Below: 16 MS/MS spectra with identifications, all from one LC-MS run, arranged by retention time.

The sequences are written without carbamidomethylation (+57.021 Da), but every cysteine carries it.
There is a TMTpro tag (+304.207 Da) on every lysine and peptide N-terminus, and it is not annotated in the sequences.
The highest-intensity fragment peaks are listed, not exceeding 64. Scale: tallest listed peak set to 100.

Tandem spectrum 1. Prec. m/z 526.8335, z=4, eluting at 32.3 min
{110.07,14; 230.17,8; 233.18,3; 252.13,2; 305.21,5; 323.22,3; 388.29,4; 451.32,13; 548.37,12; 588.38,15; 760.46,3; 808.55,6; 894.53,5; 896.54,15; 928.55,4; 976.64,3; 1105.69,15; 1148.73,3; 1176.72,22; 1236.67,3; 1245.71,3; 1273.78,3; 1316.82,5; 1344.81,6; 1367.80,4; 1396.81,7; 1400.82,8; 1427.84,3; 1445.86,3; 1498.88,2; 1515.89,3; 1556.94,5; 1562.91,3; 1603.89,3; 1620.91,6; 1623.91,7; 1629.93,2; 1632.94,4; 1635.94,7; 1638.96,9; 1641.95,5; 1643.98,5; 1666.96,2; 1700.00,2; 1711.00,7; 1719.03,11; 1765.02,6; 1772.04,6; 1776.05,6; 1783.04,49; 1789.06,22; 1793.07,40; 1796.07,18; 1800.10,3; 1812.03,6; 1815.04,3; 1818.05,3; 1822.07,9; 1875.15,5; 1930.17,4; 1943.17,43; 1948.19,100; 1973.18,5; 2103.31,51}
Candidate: KEEKEPK (fairly confident, 90%)
Fragment annotation: 305.21 [intact tag], 451.32 [y1], 548.37 [y2], 1367.80 [y6], 1556.94 [b5]

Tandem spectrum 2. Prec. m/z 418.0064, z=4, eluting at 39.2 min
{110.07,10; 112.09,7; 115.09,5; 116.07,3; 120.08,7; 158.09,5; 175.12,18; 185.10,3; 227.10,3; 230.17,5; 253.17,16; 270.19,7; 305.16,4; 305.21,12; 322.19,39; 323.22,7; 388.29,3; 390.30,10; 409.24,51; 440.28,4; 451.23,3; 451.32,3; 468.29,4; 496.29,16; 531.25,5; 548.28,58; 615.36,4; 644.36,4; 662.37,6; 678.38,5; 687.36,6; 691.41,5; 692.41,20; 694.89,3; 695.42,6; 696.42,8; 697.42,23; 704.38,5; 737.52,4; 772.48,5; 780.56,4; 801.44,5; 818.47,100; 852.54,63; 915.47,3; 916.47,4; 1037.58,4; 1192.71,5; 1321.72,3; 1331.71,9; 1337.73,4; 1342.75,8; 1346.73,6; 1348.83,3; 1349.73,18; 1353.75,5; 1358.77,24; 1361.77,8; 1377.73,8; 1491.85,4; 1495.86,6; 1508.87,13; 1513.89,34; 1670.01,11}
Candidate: KDIRPEFR (confident, 99%)
Fragment annotation: 112.09 [imm(R-NH3)], 120.08 [imm(F)], 158.09 [y1-NH3], 175.12 [y1], 305.16 [y2-NH3], 305.21 [intact tag], 322.19 [y2], 409.24 [y6²⁺], 451.23 [y3], 496.29 [IRPE internal], 531.25 [y4-NH3], 548.28 [y4], 687.36 [y5-NH3], 704.38 [y5], 737.52 [b1], 852.54 [b2], 915.47 [y7-NH3]

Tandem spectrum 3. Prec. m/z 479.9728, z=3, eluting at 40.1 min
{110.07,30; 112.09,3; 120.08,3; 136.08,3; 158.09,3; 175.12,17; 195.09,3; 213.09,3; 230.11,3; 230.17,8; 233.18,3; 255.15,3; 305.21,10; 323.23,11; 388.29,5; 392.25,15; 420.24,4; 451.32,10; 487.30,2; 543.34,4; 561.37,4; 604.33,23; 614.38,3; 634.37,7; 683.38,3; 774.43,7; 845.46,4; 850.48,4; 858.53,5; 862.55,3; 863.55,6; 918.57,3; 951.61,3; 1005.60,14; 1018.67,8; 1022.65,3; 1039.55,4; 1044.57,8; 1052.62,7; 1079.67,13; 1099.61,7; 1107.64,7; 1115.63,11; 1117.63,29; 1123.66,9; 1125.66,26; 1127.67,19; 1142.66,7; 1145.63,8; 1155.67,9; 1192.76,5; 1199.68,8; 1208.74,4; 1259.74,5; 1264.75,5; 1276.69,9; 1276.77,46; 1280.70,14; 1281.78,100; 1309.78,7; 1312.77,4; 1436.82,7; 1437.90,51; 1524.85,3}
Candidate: DKVAGLAR (fairly confident, 90%)
Fragment annotation: 112.09 [imm(R-NH3)], 158.09 [y1-NH3], 175.12 [y1], 305.21 [intact tag], 392.25 [a1], 420.24 [b1], 487.30 [y5], 951.61 [b3], 1018.67 [y7], 1022.65 [b4], 1079.67 [b5], 1192.76 [b6], 1437.90 [prec]

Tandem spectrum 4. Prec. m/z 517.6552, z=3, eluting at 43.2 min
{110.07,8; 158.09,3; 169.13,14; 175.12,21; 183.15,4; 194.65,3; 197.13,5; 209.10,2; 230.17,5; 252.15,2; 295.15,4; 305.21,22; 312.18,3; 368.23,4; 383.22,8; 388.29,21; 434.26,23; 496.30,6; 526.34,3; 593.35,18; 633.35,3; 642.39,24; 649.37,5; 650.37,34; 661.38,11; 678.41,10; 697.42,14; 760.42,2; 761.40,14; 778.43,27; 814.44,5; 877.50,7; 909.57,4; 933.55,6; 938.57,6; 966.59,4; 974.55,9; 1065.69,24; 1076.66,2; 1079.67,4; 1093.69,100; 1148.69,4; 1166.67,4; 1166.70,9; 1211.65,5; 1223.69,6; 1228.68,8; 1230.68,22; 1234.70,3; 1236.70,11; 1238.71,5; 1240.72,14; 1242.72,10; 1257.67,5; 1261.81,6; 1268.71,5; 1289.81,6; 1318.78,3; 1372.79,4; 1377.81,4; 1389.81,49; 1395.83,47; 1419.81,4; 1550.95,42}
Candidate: KGDGISPLR (fairly confident, 90%)
Fragment annotation: 158.09 [y1-NH3], 175.12 [y1], 305.21 [intact tag], 368.23 [y3-NH3], 642.39 [y6], 814.44 [y8], 909.57 [b3], 966.59 [b4], 1079.67 [b5], 1148.69 [b6-H2O], 1166.70 [b6], 1550.95 [prec]

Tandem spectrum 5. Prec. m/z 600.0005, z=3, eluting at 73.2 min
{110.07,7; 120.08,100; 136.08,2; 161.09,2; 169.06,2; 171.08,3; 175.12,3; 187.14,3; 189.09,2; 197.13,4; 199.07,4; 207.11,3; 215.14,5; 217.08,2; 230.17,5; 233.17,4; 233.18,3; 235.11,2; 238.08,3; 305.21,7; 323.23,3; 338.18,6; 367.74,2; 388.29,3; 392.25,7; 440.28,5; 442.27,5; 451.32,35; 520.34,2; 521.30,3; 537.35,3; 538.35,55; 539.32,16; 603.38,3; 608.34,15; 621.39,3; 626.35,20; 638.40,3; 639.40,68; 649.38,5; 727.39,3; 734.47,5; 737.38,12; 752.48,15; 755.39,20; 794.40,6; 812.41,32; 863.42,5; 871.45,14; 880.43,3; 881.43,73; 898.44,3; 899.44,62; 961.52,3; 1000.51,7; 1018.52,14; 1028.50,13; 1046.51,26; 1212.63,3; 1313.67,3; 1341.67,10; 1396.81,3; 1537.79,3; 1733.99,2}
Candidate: SFSEGSFLTSK (confident, 99%)
Fragment annotation: 120.08 [imm(F)], 161.09 [TS-CO internal], 171.08 [TS-H2O internal], 187.14 [LT-CO internal], 189.09 [TS internal], 197.13 [LT-H2O internal], 199.07 [SE-H2O internal], 207.11 [FS-CO internal], 215.14 [LT internal], 217.08 [SE internal], 235.11 [FS internal], 305.21 [intact tag], 367.74 [y4-H2O²⁺], 392.25 [b1], 451.32 [y1], 520.34 [y2-H2O], 521.30 [b2-H2O], 538.35 [y2], 539.32 [b2], 608.34 [b3-H2O], 621.39 [y3-H2O], 626.35 [b3], 639.40 [y3], 727.39 [a4], 734.47 [y4-H2O], 737.38 [b4-H2O], 752.48 [y4], 755.39 [b4], 794.40 [b5-H2O], 812.41 [b5], 871.45 [a6], 881.43 [b6-H2O], 899.44 [b6], 1018.52 [a7], 1028.50 [b7-H2O], 1046.51 [b7]

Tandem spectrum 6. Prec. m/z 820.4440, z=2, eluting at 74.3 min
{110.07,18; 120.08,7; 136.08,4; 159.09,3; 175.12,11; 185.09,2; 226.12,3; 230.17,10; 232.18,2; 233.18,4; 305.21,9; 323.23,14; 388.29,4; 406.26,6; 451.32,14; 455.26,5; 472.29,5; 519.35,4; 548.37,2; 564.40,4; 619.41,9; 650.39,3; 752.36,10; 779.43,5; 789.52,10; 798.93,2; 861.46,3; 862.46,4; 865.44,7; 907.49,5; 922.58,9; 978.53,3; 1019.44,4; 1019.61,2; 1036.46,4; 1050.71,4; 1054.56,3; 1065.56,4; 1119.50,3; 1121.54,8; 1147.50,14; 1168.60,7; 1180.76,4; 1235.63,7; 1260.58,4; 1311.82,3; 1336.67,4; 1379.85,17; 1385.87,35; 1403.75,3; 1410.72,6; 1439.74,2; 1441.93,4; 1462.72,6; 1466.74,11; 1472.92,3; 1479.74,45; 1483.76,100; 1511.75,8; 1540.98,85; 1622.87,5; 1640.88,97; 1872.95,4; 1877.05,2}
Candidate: TIMEQFNPSLR (fairly confident, 90%)
Fragment annotation: 120.08 [imm(F)], 175.12 [y1], 305.21 [intact tag], 406.26 [b1], 455.26 [y4-NH3], 472.29 [y4], 519.35 [b2], 650.39 [b3], 779.43 [b4], 861.46 [y7], 907.49 [b5], 1054.56 [b6], 1121.54 [y9], 1168.60 [b7]

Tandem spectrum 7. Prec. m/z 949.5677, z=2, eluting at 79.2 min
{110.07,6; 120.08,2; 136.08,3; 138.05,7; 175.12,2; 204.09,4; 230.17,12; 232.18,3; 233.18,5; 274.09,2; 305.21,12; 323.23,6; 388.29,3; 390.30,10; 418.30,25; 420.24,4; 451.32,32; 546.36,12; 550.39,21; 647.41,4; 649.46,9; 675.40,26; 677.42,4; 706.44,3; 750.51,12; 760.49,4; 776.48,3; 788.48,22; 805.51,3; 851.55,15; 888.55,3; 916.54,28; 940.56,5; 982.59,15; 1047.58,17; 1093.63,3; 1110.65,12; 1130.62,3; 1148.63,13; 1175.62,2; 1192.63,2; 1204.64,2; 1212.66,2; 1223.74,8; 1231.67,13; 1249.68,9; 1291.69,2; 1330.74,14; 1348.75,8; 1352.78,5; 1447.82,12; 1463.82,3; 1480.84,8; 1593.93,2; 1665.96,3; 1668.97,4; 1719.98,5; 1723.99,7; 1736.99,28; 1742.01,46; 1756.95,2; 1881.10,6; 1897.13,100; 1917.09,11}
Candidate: IQELQMTTVVK (confident, 99%)
Fragment annotation: 305.21 [intact tag], 390.30 [a1], 418.30 [b1], 451.32 [y1], 546.36 [b2], 550.39 [y2], 647.41 [a3], 649.46 [y3], 675.40 [b3], 750.51 [y4], 760.49 [a4], 788.48 [b4], 851.55 [y5], 888.55 [a5], 916.54 [b5], 940.56 [prec-H2O²⁺], 982.59 [y6], 1047.58 [b6], 1093.63 [y7-NH3], 1110.65 [y7], 1130.62 [b7-H2O], 1148.63 [b7], 1223.74 [y8], 1231.67 [b8-H2O], 1249.68 [b8], 1330.74 [b9-H2O], 1348.75 [b9], 1352.78 [y9], 1447.82 [b10], 1463.82 [y10-NH3], 1480.84 [y10]

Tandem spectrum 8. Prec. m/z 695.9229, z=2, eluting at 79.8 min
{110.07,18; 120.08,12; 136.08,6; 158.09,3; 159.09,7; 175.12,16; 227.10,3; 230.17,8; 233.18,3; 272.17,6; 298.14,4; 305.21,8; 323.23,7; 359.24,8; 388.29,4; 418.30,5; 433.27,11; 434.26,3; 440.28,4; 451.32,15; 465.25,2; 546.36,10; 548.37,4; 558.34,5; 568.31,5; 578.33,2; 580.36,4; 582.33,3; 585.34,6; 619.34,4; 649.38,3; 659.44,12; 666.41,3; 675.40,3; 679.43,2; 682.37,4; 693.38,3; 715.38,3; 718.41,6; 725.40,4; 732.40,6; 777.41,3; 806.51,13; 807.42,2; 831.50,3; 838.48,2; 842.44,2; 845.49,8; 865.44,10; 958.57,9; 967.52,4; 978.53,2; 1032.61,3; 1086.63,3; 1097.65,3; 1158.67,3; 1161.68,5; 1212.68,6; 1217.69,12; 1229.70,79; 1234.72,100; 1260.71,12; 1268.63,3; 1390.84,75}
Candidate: QIIFPEALR (confident, 99%)
Fragment annotation: 120.08 [imm(F)], 158.09 [y1-NH3], 175.12 [y1], 298.14 [PEA internal], 305.21 [intact tag], 359.24 [y3], 433.27 [b1], 546.36 [b2], 568.31 [y5-NH3], 585.34 [y5], 659.44 [b3], 715.38 [y6-NH3], 732.40 [y6], 806.51 [b4], 845.49 [y7], 958.57 [y8], 1032.61 [b6], 1390.84 [prec]

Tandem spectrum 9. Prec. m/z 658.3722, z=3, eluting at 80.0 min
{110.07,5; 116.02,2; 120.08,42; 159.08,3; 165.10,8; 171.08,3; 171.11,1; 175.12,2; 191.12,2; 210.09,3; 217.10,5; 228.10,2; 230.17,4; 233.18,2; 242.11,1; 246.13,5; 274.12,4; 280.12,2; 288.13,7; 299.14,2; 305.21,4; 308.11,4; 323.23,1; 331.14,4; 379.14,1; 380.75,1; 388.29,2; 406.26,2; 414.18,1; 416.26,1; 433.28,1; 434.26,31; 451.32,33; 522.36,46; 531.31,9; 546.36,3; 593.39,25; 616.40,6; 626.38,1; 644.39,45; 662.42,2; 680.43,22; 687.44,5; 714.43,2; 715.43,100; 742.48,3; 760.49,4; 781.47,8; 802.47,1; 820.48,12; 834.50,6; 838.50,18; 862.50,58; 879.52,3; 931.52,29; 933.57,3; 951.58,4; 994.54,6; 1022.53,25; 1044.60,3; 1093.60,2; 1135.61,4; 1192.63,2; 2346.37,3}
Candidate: EPLAFCLGTSAAK (confident, 99%)
Fragment annotation: 120.08 [imm(F)], 159.08 [GT internal], 171.11 [LG internal], 246.13 [CL-CO internal], 274.12 [CL internal], 305.21 [intact tag], 308.11 [FC internal], 331.14 [CLG internal], 379.14 [AFC internal], 406.26 [a1], 434.26 [b1], 451.32 [y1], 522.36 [y2], 531.31 [b2], 593.39 [y3], 616.40 [a3], 626.38 [b3-H2O], 644.39 [b3], 662.42 [y4-H2O], 680.43 [y4], 687.44 [a4], 715.43 [b4], 781.47 [y5], 820.48 [y6-H2O], 834.50 [a5], 838.50 [y6], 862.50 [b5], 933.57 [y7-H2O], 951.58 [y7], 994.54 [a6], 1022.53 [b6], 1093.60 [y8-H2O], 1135.61 [b7], 1192.63 [b8]

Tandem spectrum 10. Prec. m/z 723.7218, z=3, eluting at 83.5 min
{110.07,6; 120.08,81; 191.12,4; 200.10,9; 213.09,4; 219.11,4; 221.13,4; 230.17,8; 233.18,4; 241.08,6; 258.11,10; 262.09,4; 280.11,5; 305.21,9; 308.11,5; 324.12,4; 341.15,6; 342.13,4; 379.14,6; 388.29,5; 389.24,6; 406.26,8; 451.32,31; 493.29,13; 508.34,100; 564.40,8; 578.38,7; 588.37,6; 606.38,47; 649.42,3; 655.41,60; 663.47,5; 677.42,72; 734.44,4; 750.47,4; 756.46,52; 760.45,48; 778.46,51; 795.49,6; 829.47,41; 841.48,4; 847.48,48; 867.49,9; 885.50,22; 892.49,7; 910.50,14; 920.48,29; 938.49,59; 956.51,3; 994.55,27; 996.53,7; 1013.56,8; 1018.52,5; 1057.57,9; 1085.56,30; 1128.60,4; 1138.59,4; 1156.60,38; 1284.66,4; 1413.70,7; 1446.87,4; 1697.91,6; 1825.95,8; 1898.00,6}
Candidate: TSLATCFAQETFGK (confident, 99%)
Fragment annotation: 120.08 [imm(F)], 191.12 [FA-CO internal], 200.10 [AQ internal], 219.11 [FA internal], 258.11 [QE internal], 262.09 [TC internal], 280.11 [CF-CO internal], 305.21 [intact tag], 308.11 [CF internal], 379.14 [CFA internal], 406.26 [b1], 451.32 [y1], 493.29 [b2], 508.34 [y2], 578.38 [a3], 588.37 [b3-H2O], 606.38 [b3], 649.42 [a4], 655.41 [y3], 677.42 [b4], 750.47 [a5], 756.46 [y4], 760.45 [b5-H2O], 778.46 [b5], 867.49 [y5-H2O], 885.50 [y5], 910.50 [a6], 920.48 [b6-H2O], 938.49 [b6], 996.53 [y6-NH3], 1013.56 [y6], 1057.57 [a7], 1085.56 [b7], 1128.60 [a8], 1138.59 [b8-H2O], 1156.60 [b8], 1284.66 [b9], 1413.70 [b10]

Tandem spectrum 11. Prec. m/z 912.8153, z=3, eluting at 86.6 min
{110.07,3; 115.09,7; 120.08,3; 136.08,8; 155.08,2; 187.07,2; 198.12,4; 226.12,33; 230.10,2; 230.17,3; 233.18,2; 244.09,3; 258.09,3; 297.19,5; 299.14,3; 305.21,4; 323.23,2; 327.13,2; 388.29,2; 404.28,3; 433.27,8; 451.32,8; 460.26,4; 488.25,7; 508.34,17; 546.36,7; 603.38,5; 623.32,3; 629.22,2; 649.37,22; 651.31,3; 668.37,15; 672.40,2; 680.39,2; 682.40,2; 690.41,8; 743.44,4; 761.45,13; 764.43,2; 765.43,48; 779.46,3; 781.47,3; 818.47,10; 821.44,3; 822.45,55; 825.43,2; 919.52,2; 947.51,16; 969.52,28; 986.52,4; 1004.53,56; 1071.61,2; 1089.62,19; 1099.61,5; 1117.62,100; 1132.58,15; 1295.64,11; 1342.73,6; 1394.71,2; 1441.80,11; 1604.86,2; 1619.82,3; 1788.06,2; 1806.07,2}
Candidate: QLGSAGEGLPQVYYFGPCGK (confident, 99%)
Fragment annotation: 120.08 [imm(F)], 136.08 [imm(Y)], 155.08 [GP internal], 187.07 [GE internal], 198.12 [PQ-CO internal], 226.12 [PQ internal], 230.10 [PC-CO internal], 244.09 [GEG internal], 258.09 [PC internal], 299.14 [YY-CO internal], 305.21 [intact tag], 327.13 [YY internal], 433.27 [b1], 451.32 [y1], 488.25 [PQVY internal], 508.34 [y2], 546.36 [b2], 603.38 [b3], 651.31 [PQVYY internal], 668.37 [y3], 672.40 [b4-H2O], 690.41 [b4], 743.44 [b5-H2O], 761.45 [b5], 765.43 [y4], 818.47 [b6], 822.45 [y5], 919.52 [a7], 947.51 [b7], 969.52 [y6], 986.52 [b8-H2O], 1004.53 [b8], 1089.62 [a9], 1099.61 [b9-H2O], 1117.62 [b9], 1132.58 [y7], 1295.64 [y8], 1342.73 [b11], 1394.71 [y9], 1441.80 [b12], 1604.86 [b13], 1619.82 [y11]

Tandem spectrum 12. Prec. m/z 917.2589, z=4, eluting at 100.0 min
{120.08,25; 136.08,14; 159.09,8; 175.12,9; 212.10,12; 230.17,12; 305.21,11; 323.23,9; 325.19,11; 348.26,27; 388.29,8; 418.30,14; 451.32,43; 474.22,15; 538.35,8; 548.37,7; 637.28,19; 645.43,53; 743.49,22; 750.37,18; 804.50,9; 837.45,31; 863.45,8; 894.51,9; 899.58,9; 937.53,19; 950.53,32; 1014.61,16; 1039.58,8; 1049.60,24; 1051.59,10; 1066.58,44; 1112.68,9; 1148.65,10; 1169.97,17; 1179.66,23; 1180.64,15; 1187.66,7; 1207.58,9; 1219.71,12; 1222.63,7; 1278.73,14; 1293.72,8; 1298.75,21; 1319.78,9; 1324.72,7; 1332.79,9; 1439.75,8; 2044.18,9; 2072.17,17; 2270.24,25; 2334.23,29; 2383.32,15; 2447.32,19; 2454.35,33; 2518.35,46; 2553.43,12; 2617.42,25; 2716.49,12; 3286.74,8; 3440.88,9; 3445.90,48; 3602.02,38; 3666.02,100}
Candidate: VKEDEDDKTVM(ox)DLAVVLFETATLR (fairly confident, 90%)
Fragment annotation: 120.08 [imm(F)], 175.12 [y1], 305.21 [intact tag], 837.45 [y7], 950.53 [y8], 1049.60 [y9], 1219.71 [y11], 1324.72 [b6], 1332.79 [y12], 1439.75 [b7], 2044.18 [a10], 2072.17 [b10], 2270.24 [b12-CH4SO], 2334.23 [b12], 2383.32 [b13-CH4SO], 2447.32 [b13], 2454.35 [b14-CH4SO], 2518.35 [b14], 2553.43 [b15-CH4SO], 2617.42 [b15], 2716.49 [b16], 3666.02 [prec]

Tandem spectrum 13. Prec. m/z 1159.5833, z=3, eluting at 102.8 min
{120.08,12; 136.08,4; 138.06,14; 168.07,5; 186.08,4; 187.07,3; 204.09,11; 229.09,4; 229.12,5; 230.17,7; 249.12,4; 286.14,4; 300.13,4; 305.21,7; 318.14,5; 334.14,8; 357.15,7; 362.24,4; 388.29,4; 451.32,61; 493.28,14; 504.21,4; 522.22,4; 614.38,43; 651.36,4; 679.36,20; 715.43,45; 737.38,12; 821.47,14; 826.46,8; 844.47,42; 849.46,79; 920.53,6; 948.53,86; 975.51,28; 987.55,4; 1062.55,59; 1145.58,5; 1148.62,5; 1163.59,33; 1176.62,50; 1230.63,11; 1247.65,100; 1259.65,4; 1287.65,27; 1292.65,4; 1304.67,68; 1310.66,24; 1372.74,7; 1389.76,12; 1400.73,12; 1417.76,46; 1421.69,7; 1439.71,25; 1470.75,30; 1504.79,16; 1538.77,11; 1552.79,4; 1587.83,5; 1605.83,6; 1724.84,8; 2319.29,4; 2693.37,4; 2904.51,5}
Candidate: GMWGLVNNAGISTFGEVEFTSMETYK (confident, 99%)
Fragment annotation: 120.08 [imm(F)], 136.08 [imm(Y)], 187.07 [GE internal], 229.09 [NN internal], 229.12 [EV internal], 249.12 [TF internal], 286.14 [GEV internal], 300.13 [NNA internal], 305.21 [intact tag], 334.14 [FGE internal], 357.15 [NNAG internal], 362.24 [b1], 451.32 [y1], 493.28 [b2], 614.38 [y2], 651.36 [a3], 679.36 [b3], 715.43 [y3], 821.47 [a5], 826.46 [y4-H2O], 844.47 [y4], 849.46 [b5], 920.53 [a6], 948.53 [b6], 975.51 [y5], 1145.58 [y7-H2O], 1148.62 [a8], 1163.59 [y7], 1176.62 [b8], 1230.63 [b9-NH3], 1247.65 [b9], 1287.65 [b10-NH3], 1292.65 [y8-H2O], 1304.67 [b10], 1310.66 [y8], 1389.76 [a11], 1400.73 [b11-NH3], 1417.76 [b11], 1421.69 [y9-H2O], 1439.71 [y9], 1504.79 [b12], 1538.77 [y10], 1587.83 [b13-H2O], 1605.83 [b13], 1724.84 [y12]

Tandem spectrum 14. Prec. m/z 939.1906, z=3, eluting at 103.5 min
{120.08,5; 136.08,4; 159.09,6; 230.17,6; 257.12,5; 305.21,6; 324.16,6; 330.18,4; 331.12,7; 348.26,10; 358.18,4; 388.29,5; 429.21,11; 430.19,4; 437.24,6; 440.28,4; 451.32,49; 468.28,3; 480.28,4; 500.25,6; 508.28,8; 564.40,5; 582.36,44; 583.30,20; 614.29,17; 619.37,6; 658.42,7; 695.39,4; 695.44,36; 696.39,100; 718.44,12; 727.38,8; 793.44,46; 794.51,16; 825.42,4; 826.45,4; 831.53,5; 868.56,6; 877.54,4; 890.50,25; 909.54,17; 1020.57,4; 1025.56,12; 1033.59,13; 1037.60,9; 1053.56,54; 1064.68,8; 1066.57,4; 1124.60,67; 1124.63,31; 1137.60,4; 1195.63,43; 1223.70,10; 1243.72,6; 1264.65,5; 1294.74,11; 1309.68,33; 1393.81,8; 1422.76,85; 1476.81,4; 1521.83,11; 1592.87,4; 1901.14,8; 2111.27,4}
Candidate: YDLPPYAANIVAVSQDVLMK (confident, 99%)
Fragment annotation: 136.08 [imm(Y)], 257.12 [AAN internal], 305.21 [intact tag], 331.12 [SQD internal], 358.18 [PPY internal], 429.21 [PPYA internal], 430.19 [VSQD internal], 440.28 [a1], 451.32 [y1], 468.28 [b1], 500.25 [PPYAA internal], 582.36 [y2], 583.30 [b2], 614.29 [PPYAAN internal], 695.44 [y3], 696.39 [b3], 793.44 [b4], 794.51 [y4], 890.50 [b5], 909.54 [y5], 1020.57 [y6-NH3], 1025.56 [a6], 1037.60 [y6], 1053.56 [b6], 1124.60 [b7], 1124.63 [y7], 1195.63 [b8], 1223.70 [y8], 1294.74 [y9], 1309.68 [b9], 1393.81 [y10], 1422.76 [b10], 1521.83 [b11], 1592.87 [b12]

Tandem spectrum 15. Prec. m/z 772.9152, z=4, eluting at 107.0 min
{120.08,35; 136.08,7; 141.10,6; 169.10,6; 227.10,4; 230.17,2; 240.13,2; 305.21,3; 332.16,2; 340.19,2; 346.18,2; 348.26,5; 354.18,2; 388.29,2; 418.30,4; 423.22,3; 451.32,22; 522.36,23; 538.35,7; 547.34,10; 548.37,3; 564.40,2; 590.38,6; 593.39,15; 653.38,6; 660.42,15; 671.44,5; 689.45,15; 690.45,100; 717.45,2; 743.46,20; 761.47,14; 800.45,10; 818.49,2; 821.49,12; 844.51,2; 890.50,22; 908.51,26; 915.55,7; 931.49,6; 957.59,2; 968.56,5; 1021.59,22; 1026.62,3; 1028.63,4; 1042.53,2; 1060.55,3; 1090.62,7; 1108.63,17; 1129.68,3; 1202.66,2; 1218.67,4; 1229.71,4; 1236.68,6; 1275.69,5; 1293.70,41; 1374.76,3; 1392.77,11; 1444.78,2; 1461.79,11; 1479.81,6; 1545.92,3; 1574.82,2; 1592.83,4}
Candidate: LEITM(ox)LSQGVSMLYSFFMPAAK (confident, 99%)
Fragment annotation: 120.08 [imm(F)], 136.08 [imm(Y)], 141.10 [PA-CO internal], 169.10 [PA internal], 240.13 [PAA internal], 305.21 [intact tag], 332.16 [SML internal], 418.30 [b1], 451.32 [y1], 522.36 [y2], 547.34 [b2], 593.39 [y3], 660.42 [b3], 690.45 [y4], 743.46 [b4-H2O], 761.47 [b4], 821.49 [y5], 844.51 [b5-CH4SO], 890.50 [b5-H2O], 908.51 [b5], 957.59 [b6-CH4SO], 968.56 [y6], 1021.59 [b6], 1090.62 [b7-H2O], 1108.63 [b7], 1202.66 [y8], 1218.67 [b8-H2O], 1229.71 [b9-CH4SO], 1236.68 [b8], 1275.69 [b9-H2O], 1293.70 [b9], 1374.76 [b10-H2O], 1392.77 [b10], 1461.79 [b11-H2O], 1479.81 [b11], 1592.83 [b12-H2O]

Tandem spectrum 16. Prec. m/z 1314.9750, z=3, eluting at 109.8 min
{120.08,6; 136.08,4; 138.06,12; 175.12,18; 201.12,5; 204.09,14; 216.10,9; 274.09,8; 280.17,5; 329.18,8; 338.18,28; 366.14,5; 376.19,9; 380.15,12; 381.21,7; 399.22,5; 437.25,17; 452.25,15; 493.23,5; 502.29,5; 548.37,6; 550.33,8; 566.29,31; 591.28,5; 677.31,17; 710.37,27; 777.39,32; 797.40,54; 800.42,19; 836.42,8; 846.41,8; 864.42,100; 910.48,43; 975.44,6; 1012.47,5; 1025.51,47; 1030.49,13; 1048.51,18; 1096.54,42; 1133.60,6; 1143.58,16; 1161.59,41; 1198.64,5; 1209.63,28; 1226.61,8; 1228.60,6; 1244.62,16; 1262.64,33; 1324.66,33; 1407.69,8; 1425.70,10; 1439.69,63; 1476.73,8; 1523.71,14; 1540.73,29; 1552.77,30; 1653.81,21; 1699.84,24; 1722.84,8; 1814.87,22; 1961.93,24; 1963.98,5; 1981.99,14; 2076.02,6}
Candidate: M(ox)NPNSPSITYDISQLFDFIDDLADLSCLVYR (confident, 99%)
Fragment annotation: 120.08 [imm(F)], 136.08 [imm(Y)], 175.12 [y1], 201.12 [SI internal], 216.10 [SQ internal], 329.18 [ISQ internal], 338.18 [y2], 376.19 [LFD internal], 380.15 [TYD internal], 399.22 [PSIT internal], 437.25 [y3], 452.25 [b1], 493.23 [ITYD internal], 502.29 [b2-CH4SO], 550.33 [y4], 566.29 [b2], 677.31 [PSITYD internal], 710.37 [y5], 777.39 [b4], 797.40 [y6], 800.42 [b5-CH4SO], 836.42 [a5], 846.41 [b5-H2O], 864.42 [b5], 910.48 [y7], 1025.51 [y8], 1030.49 [b7-H2O], 1048.51 [b7], 1096.54 [y9], 1133.60 [a8], 1143.58 [b8-H2O], 1161.59 [b8], 1198.64 [b9-CH4SO], 1209.63 [y10], 1244.62 [b9-H2O], 1262.64 [b9], 1324.66 [y11], 1407.69 [b10-H2O], 1425.70 [b10], 1439.69 [y12], 1476.73 [b11-CH4SO], 1523.71 [b11-NH3], 1540.73 [b11], 1552.77 [y13], 1653.81 [b12], 1699.84 [y14], 1722.84 [b13-H2O], 1814.87 [y15], 1961.93 [y16], 1963.98 [b15-H2O], 1981.99 [b15]

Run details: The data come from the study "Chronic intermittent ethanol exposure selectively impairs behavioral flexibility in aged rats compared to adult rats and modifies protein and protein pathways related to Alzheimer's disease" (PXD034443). This sample is of Rattus norvegicus origin. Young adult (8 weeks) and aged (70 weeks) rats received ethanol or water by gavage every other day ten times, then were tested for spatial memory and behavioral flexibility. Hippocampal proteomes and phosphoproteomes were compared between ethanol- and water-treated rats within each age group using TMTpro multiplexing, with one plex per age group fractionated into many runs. Sample conditions: material: hippocampus; time: young adult (8 weeks old at start); tmt mix: ethanol gavage and water gavage rats; fraction: 10. Protein cleavage by trypsin. Source instrument: Q Exactive HF.